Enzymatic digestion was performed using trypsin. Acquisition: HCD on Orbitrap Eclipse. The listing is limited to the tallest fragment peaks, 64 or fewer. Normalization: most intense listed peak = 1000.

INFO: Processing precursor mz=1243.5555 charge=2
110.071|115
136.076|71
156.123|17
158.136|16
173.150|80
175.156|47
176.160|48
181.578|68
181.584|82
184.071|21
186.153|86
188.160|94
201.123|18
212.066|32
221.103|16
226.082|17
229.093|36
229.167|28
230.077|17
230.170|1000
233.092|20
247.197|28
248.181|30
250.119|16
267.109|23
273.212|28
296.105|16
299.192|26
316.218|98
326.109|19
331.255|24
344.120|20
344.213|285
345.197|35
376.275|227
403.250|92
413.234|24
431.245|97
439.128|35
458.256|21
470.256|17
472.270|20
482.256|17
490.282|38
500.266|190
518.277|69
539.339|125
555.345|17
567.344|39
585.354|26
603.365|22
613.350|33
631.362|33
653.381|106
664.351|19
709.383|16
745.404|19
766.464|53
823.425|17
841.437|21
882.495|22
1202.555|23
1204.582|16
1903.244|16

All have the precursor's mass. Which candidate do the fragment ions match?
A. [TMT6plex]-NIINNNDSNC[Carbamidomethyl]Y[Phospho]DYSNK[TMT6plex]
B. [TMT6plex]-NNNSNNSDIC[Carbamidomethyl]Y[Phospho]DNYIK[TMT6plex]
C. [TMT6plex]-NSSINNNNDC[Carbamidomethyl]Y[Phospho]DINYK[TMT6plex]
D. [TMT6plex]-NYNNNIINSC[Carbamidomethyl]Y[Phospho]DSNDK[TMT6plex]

C, peptide [TMT6plex]-NSSINNNNDC[Carbamidomethyl]Y[Phospho]DINYK[TMT6plex]. For the b and y ions, the match counts are 2 for A, 5 for B, 10 for C and 2 for D.

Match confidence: 99%
What each peak is: 376.275 y1, 539.339 y2, 653.381 y3, 766.464 y4, 344.213 b1, 431.245 b2, 518.277 b3, 631.362 b4, 745.404 b5, 1202.555 b9, 413.234 b2-H2O, 500.266 b3-H2O, 613.350 b4-H2O, 841.437 b6-H2O, 316.218 a1, 403.250 a2, 490.282 a3, 603.365 a4, 344.120 internal NND, 136.076 immonium Y, 230.170 cleaved tag